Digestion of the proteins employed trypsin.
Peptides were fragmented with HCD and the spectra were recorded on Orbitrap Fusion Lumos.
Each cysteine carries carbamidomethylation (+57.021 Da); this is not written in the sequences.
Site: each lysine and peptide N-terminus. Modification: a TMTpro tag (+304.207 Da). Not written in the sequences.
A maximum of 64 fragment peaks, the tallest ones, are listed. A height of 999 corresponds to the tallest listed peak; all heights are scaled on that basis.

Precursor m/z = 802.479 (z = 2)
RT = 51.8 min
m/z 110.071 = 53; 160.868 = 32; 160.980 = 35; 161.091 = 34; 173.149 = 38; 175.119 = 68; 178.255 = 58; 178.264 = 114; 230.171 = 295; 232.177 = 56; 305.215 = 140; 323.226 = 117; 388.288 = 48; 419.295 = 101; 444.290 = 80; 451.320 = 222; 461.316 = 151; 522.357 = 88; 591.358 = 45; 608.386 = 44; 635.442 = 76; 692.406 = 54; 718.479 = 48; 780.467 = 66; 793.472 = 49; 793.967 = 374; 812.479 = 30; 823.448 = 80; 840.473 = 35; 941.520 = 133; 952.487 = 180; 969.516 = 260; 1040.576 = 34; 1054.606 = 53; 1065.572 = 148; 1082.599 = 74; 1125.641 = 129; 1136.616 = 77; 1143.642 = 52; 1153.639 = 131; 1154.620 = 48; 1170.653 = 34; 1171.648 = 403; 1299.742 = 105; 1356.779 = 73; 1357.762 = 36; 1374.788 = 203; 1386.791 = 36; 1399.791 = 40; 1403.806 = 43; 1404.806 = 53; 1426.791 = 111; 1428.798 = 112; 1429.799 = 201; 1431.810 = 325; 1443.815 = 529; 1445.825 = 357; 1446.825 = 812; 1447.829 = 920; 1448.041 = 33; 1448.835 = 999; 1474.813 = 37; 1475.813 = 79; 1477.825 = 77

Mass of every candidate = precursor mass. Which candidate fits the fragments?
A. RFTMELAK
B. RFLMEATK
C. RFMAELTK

Best fit: A

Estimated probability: 99%
Peak annotations: 305.215 is whole tag, 451.320 is y1, 461.316 is b1, 522.357 is y2, 591.358 is b2-NH3, 608.386 is b2, 635.442 is y3, 692.406 is b3-NH3, 793.472 is precursor-H2O++, 793.967 is precursor-NH3++, 812.479 is a4, 823.448 is b4-NH3, 840.473 is b4, 941.520 is a5, 952.487 is b5-NH3, 969.516 is b5, 1054.606 is a6, 1065.572 is b6-NH3, 1082.599 is b6, 1125.641 is y7-H2O, 1136.616 is b7-NH3, 1143.642 is y7, 1153.639 is b7